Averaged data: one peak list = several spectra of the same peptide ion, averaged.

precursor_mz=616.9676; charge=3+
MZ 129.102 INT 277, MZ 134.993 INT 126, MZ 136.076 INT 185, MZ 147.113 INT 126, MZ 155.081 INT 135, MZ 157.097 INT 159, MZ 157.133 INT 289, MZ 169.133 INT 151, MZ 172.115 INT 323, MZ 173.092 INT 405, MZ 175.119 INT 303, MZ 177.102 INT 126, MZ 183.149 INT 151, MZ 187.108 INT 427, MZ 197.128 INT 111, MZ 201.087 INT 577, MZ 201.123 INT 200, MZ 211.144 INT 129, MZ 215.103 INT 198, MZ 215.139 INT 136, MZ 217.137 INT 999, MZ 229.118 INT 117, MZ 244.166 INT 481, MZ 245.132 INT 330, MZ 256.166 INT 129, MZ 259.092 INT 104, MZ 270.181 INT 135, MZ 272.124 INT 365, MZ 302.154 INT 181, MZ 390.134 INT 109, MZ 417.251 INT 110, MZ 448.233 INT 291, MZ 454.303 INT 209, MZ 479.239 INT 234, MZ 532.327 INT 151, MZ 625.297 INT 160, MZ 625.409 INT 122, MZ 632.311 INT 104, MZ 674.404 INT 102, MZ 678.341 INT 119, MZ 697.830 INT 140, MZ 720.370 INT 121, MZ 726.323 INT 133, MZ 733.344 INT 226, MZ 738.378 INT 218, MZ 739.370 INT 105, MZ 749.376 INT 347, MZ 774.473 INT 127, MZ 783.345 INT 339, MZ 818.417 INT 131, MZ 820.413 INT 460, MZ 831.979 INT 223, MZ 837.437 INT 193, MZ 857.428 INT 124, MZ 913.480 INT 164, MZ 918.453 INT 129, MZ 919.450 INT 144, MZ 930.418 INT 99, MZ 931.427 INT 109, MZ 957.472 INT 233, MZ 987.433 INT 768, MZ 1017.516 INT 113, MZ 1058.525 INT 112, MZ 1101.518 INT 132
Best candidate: AEALAMGFTHAACGPFVR
Confidence: high
Molecular formula: C82H125N23O22S2 | Protein: Lipoyl synthase (lipA, P60716) | Protein positions: 289-306
Fragment ions:
* 173.092 = a2
* 175.119 = y1
* 201.087 = b2
* 256.166 = internal-ALA
* 272.124 = b3
* 302.154 = internal-GPF
* 479.239 = y9 2+
* 678.341 = y6
* 749.376 = y7
* 820.413 = y8
* 957.472 = y9
* 1058.525 = y10

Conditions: The sample was sourced from Escherichia coli. The peptide ions were fragmented by HCD.